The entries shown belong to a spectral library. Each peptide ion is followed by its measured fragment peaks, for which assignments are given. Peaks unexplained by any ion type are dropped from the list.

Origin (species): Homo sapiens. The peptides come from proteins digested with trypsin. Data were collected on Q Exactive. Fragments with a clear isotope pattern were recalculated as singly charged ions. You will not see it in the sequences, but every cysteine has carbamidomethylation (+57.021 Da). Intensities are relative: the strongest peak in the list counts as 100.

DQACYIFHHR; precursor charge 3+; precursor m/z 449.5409
[
• (101.071 12) "immonium Q"
• (110.071 85) "immonium H"
• (120.081 40) "immonium F"
• (133.044 16) "immonium C(cam)"
• (136.075 91) "immonium Y"
• (175.118 70) "y1"
• (225.121 13) "y3(2+)"
• (226.082 11) "b2-18"
• (227.066 16) "b2-17"
• (244.093 22) "b2"
• (395.137 17) "int. ACY"
• (436.728 35) "y6(2+)"
• (596.303 100) "y4"
• (692.362 21) "y5-17"
• (709.387 45) "y5"
• (872.449 51) "y6"
• (1015.447 16) "y7-17"
• (1032.477 57) "y7"
• (1103.514 62) "y8"
• (1214.549 21) "y9-17"
]
Match confidence: 0.99

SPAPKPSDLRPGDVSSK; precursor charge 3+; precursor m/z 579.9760
[
• (129.102 23) "y1-18"
• (130.086 6) "y1-17"
• (141.102 3) "int. PA-28"
• (147.112 10) "y1"
• (157.097 10) "a2"
• (169.096 3) "int. PA"
• (185.091 18) "b2"
• (216.134 2) "y2-18"
• (226.154 12) "int. PK"
• (234.144 3) "y2"
• (238.117 3) "b3-18"
• (256.128 4) "b3"
• (420.244 10) "y4"
• (525.265 10) "int. PKPSD"
• (689.349 3) "y7"
• (780.386 13) "b8"
• (940.515 3) "y9-18"
• (958.527 89) "y9"
• (1257.638 47) "y12"
• (1318.673 10) "b13"
• (1385.731 4) "y13"
• (1482.787 20) "y14"
• (1553.822 18) "y15"
• (1591.805 4) "b16"
• (1650.877 8) "y16"
• (1737.904 100) "parent"
]
Match confidence: 0.99

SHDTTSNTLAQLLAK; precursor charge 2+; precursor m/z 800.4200
[
• (101.071 6) "immonium Q"
• (110.071 16) "immonium H"
• (129.102 26) "y1-18"
• (130.086 10) "y1-17"
• (147.112 23) "y1"
• (197.103 14) "a2"
• (200.102 4) "int. AQ"
• (200.138 5) "y2-18"
• (201.122 7) "y2-17"
• (207.087 5) "b2-18"
• (218.149 23) "y2"
• (225.097 100) "b2"
• (331.234 7) "y3"
• (340.124 21) "b3"
• (423.160 6) "b4-18"
• (441.170 18) "b4"
• (444.316 14) "y4"
• (524.206 9) "b5-18"
• (542.218 8) "b5"
• (572.375 12) "y5"
• (611.234 4) "b6-18"
• (643.413 14) "y6"
• (756.901 6) "y14(2+)"
• (791.415 11) "parent-18(2+)"
• (826.322 4) "b8-18"
• (844.339 8) "b8"
• (857.543 8) "y8"
• (939.410 12) "b9-18"
• (957.422 16) "b9"
• (971.585 13) "y9"
• (1028.463 11) "b10"
• (1058.621 27) "y10"
• (1139.492 7) "b11-17"
• (1156.516 30) "b11"
• (1159.663 26) "y11"
• (1260.708 30) "y12"
• (1269.601 23) "b12"
• (1375.736 58) "y13"
• (1382.692 8) "b13"
• (1599.824 88) "parent"
]
Match confidence: 0.99